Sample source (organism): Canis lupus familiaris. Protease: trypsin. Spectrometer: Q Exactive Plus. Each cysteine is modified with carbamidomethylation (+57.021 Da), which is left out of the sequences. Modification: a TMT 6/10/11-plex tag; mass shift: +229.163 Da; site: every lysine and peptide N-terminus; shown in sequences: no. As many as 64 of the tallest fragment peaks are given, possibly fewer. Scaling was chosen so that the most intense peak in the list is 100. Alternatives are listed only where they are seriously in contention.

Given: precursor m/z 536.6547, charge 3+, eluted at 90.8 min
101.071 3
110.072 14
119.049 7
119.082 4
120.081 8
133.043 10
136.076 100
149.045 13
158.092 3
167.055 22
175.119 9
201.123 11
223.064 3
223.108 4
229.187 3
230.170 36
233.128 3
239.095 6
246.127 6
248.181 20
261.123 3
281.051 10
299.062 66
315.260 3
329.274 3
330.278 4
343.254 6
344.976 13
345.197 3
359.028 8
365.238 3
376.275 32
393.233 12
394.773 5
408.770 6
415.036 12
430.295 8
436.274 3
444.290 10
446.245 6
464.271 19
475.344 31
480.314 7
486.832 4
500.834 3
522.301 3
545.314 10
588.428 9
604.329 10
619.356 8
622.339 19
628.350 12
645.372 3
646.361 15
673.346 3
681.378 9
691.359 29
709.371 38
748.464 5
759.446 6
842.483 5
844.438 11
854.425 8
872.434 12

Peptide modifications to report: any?
Yes, as follows: deamidation on N1.

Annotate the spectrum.
376.275 y1
475.344 y2
588.428 y3
748.464 y4
345.197 b1
446.245 b2
545.314 b3
646.361 b4
759.446 b5
628.350 b4-H2O
842.483 b6-H2O
133.043 imm C(cam)
230.170 whole tag

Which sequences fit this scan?
N[Deamidated]TVTLTCLVK
Est. probability: 99%

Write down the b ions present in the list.
b1, b2, b3, b4 and b5.

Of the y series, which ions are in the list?
y1, y2, y3 and y4.

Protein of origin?
Ig-like domain-containing protein (A0A8C0M9B5), residues 444 to 453; it is shared, with other genes numbering 9.

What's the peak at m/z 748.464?
The signal at m/z 748.464 corresponds to y4, namely the last 4 residues (CLVK), charge 1+.